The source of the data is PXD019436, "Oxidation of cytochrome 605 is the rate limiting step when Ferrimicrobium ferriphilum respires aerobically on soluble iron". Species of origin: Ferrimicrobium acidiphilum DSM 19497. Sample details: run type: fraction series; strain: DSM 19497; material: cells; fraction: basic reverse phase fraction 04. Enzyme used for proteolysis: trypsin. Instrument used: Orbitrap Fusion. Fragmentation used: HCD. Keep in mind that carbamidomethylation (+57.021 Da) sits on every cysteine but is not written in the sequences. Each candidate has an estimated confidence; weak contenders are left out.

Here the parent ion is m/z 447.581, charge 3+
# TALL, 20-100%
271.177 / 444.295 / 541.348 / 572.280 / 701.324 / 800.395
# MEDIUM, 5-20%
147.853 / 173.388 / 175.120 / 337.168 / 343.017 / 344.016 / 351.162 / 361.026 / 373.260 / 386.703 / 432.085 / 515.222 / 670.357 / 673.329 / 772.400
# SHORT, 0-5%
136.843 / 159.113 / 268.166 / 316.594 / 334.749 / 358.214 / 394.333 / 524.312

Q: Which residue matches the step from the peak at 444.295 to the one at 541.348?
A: Gap 97.053: proline (P), residue mass 97.053.

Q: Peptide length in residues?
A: A total of 12 residues.

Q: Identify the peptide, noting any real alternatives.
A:
1) SVRNDEVPAVVR [99%]

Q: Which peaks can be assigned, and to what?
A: b6 at 701.324, y5 at 541.348, y5++ at 271.177, y4 at 444.295, b7 at 800.395, b5 at 572.280, y3 at 373.260, a7 at 772.400, a6 at 673.329, y1 at 175.120, internal-RNDE at 515.222, b6++ at 351.162, internal-VPA at 268.166, a2 at 159.113

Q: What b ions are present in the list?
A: b5, b6 and b7.

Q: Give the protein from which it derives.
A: Magnesium-chelatase 38 kDa subunit (bchI1, A0A0D8FSZ9), residues 321 to 332.

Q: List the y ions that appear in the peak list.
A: y1, y3, y4 and y5.

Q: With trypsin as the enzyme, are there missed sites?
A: n = 1; after R3.